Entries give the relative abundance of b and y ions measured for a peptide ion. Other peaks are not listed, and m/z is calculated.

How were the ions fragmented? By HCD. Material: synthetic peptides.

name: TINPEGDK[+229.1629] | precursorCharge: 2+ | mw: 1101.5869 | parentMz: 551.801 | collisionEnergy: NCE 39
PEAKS
215.139, 509 (b(2))
329.182, 120 (b(3))
376.276, 819 (y(1))
387.713, 669 (y(5)++)
444.735, 50 (y(6)++)
491.303, 160 (y(2))
548.324, 949 (y(3))
677.367, 420 (y(4))
774.419, 999 (y(5))
888.462, 210 (y(6))

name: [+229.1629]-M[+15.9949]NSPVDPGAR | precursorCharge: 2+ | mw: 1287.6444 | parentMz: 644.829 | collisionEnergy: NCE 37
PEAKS
175.119, 60 (y(1))
377.206, 10 (b(1))
400.230, 999 (y(4))
578.281, 20 (b(3))
711.378, 20 (y(7))
889.429, 80 (b(6))
912.453, 10 (y(9))

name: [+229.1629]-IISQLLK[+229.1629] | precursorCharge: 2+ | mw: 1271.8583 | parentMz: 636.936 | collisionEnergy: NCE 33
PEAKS
343.254, 999 (b(1))
376.276, 579 (y(1))
456.338, 539 (b(2))
489.360, 320 (y(2))
543.370, 180 (b(3))
602.444, 260 (y(3))
671.429, 250 (b(4))
730.502, 150 (y(4))
784.513, 250 (b(5))
817.534, 450 (y(5))
897.597, 160 (b(6))
930.619, 509 (y(6))

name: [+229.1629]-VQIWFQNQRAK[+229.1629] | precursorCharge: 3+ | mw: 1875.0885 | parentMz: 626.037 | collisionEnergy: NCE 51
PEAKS
329.239, 519 (b(1))
366.240, 10 (y(4)++)
376.276, 220 (y(1))
447.313, 240 (y(2))
457.297, 999 (b(2))
570.381, 360 (b(3))
603.414, 20 (y(3))
731.473, 10 (y(4))
756.461, 90 (b(4))
845.515, 20 (y(5))
903.529, 20 (b(5))
973.574, 10 (y(6))
1120.642, 30 (y(7))
1273.689, 10 (b(8))
1306.722, 20 (y(8))

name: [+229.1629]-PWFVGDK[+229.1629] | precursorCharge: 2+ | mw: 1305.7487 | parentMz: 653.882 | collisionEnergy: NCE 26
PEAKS
376.276, 999 (y(1))
491.303, 70 (y(2))
513.302, 240 (b(2))
548.324, 440 (y(3))
647.393, 310 (y(4))
660.371, 340 (b(3))
759.439, 270 (b(4))
794.461, 270 (y(5))
816.461, 60 (b(5))
931.488, 649 (b(6))
980.540, 120 (y(6))

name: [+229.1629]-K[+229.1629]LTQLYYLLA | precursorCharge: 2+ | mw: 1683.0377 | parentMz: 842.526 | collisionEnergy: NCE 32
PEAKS
203.139, 40 (y(2))
521.855, 290 (b(5)++)
587.428, 10 (b(1))
603.387, 789 (b(6)++)
684.918, 999 (b(7)++)
700.512, 10 (b(2))
741.460, 470 (b(8)++)
798.002, 60 (b(9)++)
929.618, 20 (b(4))
1042.703, 30 (b(5))
1205.766, 40 (b(6))
1368.829, 20 (b(7))

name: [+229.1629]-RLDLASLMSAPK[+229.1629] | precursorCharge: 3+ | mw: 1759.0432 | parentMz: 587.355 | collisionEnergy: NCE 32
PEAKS
237.168, 320 (y(2)++)
272.686, 40 (y(3)++)
307.695, 220 (b(3)++)
316.202, 20 (y(4)++)
364.237, 30 (b(4)++)
376.276, 190 (y(1))
399.755, 40 (b(5)++)
443.271, 220 (b(6)++)
473.328, 999 (y(2))
499.813, 380 (b(7)++)
544.366, 170 (y(3))
565.334, 350 (b(8)++)
608.850, 330 (b(9)++)
614.382, 30 (b(3))
631.398, 410 (y(4))
644.368, 210 (b(10)++)
762.438, 170 (y(5))
798.503, 30 (b(5))
875.522, 20 (y(6))
885.536, 90 (b(6))
962.554, 10 (y(7))
998.620, 100 (b(7))
1129.660, 30 (b(8))
1146.675, 30 (y(9))
1216.692, 20 (b(9))
1287.729, 30 (b(10))